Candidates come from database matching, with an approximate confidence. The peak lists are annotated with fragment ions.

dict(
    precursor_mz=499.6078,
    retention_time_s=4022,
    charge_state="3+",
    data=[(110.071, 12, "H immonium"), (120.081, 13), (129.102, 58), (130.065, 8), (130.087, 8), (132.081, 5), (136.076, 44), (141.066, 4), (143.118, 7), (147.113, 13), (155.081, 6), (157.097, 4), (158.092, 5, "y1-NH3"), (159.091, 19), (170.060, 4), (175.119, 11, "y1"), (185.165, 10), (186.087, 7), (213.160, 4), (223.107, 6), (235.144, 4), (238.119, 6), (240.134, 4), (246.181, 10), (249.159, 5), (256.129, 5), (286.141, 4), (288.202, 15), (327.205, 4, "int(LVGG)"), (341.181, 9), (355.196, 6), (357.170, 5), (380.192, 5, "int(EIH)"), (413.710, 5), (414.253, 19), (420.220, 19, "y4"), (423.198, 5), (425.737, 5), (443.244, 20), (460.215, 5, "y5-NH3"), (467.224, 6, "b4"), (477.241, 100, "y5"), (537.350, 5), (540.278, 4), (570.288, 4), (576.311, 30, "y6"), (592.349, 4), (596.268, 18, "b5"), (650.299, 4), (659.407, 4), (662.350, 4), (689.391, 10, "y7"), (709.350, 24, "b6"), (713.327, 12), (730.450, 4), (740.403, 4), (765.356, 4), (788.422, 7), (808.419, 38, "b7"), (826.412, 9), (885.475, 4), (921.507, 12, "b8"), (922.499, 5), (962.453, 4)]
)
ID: SEIHEIVLVGGSTR
Estimated confidence: 99%
PTMs: none | Mass error: +1.4 ppm | Intensity explained: 41% | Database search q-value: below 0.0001 | From protein: Endoplasmic reticulum chaperone BIP (NEMVEDRAFT_v1g216823, A7SSL5) | Position in protein: 358-371 | Organism: Nematostella vectensis | Order taken from the database: S1-H4, G11-T13

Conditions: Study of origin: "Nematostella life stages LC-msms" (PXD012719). Sample from Nematostella vectensis. Digest: trypsin. Fragmentation was carried out by HCD, with Q Exactive as the instrument.